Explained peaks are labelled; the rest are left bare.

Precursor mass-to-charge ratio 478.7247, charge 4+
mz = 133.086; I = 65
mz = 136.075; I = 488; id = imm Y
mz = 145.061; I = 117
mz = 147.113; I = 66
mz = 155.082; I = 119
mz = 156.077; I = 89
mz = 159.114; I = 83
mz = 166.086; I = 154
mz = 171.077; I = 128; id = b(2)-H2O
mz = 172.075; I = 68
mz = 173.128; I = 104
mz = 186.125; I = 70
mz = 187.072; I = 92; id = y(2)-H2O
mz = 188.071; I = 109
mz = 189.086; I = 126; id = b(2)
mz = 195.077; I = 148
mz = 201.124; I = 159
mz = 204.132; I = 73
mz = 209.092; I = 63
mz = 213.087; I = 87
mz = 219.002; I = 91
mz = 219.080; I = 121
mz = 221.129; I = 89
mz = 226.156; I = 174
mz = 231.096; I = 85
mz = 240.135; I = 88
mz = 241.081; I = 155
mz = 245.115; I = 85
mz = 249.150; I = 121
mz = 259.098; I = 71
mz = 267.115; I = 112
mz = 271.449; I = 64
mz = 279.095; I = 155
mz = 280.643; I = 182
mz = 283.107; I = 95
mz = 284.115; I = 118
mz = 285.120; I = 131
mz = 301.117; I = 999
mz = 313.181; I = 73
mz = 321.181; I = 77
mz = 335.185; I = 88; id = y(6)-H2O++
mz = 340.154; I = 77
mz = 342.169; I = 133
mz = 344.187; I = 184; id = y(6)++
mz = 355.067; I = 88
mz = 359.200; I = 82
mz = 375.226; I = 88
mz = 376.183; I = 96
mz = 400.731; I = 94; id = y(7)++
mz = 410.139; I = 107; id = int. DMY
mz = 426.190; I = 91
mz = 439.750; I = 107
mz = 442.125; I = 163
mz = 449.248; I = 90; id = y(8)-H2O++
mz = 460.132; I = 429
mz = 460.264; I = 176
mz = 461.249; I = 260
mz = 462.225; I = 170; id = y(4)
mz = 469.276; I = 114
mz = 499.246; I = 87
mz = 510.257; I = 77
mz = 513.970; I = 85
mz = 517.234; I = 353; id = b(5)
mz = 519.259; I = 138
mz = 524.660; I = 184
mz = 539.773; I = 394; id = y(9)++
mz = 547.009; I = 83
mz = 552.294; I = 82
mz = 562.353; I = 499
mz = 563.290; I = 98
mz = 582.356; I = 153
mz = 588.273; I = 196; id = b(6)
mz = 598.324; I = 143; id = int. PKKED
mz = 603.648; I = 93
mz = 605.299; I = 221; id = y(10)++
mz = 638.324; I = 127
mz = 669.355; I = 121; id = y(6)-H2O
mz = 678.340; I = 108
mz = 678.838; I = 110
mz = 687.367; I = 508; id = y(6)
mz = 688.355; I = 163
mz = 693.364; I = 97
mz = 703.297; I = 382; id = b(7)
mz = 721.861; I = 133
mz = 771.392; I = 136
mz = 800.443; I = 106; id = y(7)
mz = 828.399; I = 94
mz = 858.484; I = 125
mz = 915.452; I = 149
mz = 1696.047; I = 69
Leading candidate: STRGDADMYDLPKKEDA
Match confidence: secure
Modified residues: none
Chemical formula: C79H126N22O31S
Monoisotopic mass: 1910.8680 Da
Mass error: +0.9 ppm
Matched intensity: 30%
Taxon: Homo sapiens
Order not fixed by the main ion series: S1-T2, R3-D5, Y9-D10, P12-K13, K14-A17

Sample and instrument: Sampled organism(s): Homo sapiens. Healthy donors gave serum before a meal and 3, 5, 7 and 9 h after a meal to follow how microbiota-derived (non-human) peptides in the bloodstream change over time after food intake. Serum peptidomes were searched against a combined human and human-microbiota protein database. There was no protease digestion in this experiment. Acquisition instrument: Q Exactive HF.